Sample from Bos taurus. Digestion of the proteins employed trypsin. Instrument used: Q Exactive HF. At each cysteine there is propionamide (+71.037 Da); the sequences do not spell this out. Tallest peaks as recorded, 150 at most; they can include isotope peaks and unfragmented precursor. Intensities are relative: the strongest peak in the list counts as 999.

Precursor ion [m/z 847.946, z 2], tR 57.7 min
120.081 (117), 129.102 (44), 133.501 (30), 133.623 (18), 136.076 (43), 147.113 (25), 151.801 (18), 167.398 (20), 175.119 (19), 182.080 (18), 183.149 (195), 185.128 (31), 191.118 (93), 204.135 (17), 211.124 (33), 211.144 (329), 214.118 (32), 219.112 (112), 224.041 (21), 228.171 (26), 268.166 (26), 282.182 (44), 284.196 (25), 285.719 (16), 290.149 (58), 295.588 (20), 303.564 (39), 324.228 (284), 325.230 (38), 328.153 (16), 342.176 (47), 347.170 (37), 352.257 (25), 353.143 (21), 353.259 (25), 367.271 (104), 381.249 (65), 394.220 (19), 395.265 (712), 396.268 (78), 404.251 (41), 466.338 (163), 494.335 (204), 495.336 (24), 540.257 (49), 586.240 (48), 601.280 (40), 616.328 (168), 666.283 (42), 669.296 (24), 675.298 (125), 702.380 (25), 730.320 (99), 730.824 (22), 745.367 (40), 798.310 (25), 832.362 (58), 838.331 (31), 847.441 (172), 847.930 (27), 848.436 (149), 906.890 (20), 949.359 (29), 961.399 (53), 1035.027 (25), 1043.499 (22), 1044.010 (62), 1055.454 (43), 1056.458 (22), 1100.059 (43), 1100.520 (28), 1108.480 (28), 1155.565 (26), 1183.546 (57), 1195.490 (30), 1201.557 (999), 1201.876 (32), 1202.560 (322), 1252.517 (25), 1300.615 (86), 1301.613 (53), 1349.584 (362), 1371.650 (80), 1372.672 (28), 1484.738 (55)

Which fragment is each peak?
147.113 y1; 404.251 y4; 616.328 y6; 745.367 y7; 1201.557 y11; 601.280 y11^2+; 1300.615 y12; 1371.650 y13; 1484.738 y14; 211.144 b2; 324.228 b3; 395.265 b4; 494.335 b5; 129.102 y1-18; 228.171 y2-18; 1183.546 y11-18; 183.149 a2; 367.271 a4; 466.338 a5; 185.128 int(LA); 268.166 int(AVP); 284.196 int(LAV); 381.249 int(LAVP); 325.230 b3 M+1; 396.268 b4 M+1; 495.336 b5 M+1; 1202.560 y11 M+1; 1301.613 y12 M+1

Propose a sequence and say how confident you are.
1) PLLAVPTEEEPDSAVK [99%]

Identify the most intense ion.
Assignment for m/z 1201.557: y11, i.e. the last 11 residues (PTEEEPDSAVK), charge 1+.

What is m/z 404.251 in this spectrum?
The ion observed at m/z 404.251 is y4. It represents the last 4 residues (SAVK), charge 1+.

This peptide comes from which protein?
Hydroxyproline dehydrogenase (PRODH2, A6QQ74), residues 107 to 122.

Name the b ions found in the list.
b2, b3, b4 and b5.